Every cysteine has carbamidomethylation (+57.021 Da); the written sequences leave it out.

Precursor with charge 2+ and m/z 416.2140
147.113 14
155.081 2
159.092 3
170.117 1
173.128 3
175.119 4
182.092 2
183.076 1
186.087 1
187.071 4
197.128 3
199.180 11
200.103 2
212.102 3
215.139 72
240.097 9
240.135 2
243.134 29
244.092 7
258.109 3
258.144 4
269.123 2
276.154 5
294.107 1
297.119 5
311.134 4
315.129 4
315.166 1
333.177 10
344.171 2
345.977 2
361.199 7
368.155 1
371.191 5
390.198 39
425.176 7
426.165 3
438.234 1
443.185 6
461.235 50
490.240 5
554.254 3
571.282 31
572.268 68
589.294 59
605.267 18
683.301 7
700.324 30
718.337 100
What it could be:
1. IEQAGGEK | confident
Bonds covered: 7 of 7 | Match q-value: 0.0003 | Protein match: Probable methylcrotonoyl-CoA carboxylase beta chain, mitochondrial (mccc-2, P34385) | Residues: 108-115 | Precursor neutral mass: 830.413 Da
Assignments: 147.113 -> y1, 186.087 -> internal AGG, 187.071 -> internal GE, 200.103 -> internal QA, 215.139 -> a2, 240.097 -> internal EQ-18, 243.134 -> b2, 244.092 -> internal GGE, 258.109 -> internal EQ, 258.144 -> y2-18, 276.154 -> y2, 315.129 -> internal AGGE, 315.166 -> y3-18, 333.177 -> y3, 371.191 -> b3, 390.198 -> y4, 461.235 -> y5, 571.282 -> y6-18, 572.268 -> y6-17, 589.294 -> y6, 700.324 -> y7-18, 718.337 -> y7

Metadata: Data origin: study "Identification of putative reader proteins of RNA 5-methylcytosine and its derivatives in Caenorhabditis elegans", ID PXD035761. The origin of the sample is Caenorhabditis elegans. Conditions of this sample: material: whole worm lysate, RNA bait pulldown; time: gravid adult; medium: NGM plates with E. coli HB101. Proteolysis was carried out with trypsin. The instrument was Q Exactive. The peak lists were processed by MaxQuant, which moves fragments of known charge to their 1+ m/z.